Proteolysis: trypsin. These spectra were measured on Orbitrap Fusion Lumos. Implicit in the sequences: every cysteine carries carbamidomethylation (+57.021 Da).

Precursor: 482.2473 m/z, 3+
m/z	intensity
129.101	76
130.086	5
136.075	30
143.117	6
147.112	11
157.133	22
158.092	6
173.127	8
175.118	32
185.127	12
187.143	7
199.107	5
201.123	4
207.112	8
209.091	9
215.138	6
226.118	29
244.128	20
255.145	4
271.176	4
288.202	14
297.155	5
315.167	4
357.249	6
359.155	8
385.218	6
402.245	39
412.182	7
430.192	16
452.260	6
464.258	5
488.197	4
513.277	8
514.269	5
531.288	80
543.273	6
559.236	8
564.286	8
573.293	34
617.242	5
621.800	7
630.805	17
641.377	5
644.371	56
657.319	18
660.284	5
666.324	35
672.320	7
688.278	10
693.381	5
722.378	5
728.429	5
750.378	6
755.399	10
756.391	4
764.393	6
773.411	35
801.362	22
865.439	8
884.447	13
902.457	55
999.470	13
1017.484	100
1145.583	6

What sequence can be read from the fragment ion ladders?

The 3+ precursor at m/z 482.2473 corresponds to a neutral mass of 1443.720 Da.

Reading from the C-terminal end, the y series starts at water plus a proton (19.018):
y1 175.118: +156.100 = R
y2 288.202: +113.084 = L/I
y3 402.245: +114.043 = N
y4 531.288: +129.043 = E
y5 644.371: +113.083 = L/I
y6 773.411: +129.040 = E
y7 902.457: +129.046 = E
y8 1017.484: +115.027 = D
y9 1145.583: +128.099 = K
Difference between MH+ and the last y ion: 299.14 = a gap that could be L/I + W

Take a proton (1.007) as the start and read the b series from the N-terminus:
b2 185.127: +184.120 = a gap that could be A + L/I
b ion 543.273: +358.146 = a gap (residues unknown)
b ion 672.320: +129.047 = E
b ion 801.362: +129.042 = E

Joining the ladders at b 185.127 and y 1145.583: 115.02 = D

These singly charged ions give only part of the sequence: [184.120]DKDEELENLR. I and L are not distinguished.

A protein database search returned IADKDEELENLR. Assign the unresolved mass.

IA weighs 184.121, for the gap of 184.120.
Total: 1443.721 Da calculated, 1443.720 Da from the precursor.

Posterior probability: 0.99
Annotation:
1017.48 → y8
531.29 → y4
644.37 → y5
902.46 → y7
402.25 → y3
666.32 → y11^2
773.41 → y6
573.29 → y9^2
175.12 → y1
157.13 → a2
801.36 → b7
244.13 → internal-DK
657.32 → y11-18^2
630.81 → y10^2
430.19 → internal-ADKD
288.20 → y2
884.45 → y7-18
999.47 → y8-18
185.13 → b2
755.40 → y6-18
513.28 → y4-18
564.29 → y9-18^2
359.16 → internal-DKD
621.80 → y10-18^2
672.32 → b6
1145.58 → y9
158.09 → y1-17
385.22 → y3-17
543.27 → b5
271.18 → y2-17
756.39 → y6-17
488.20 → internal-DKDE
315.17 → internal-ADK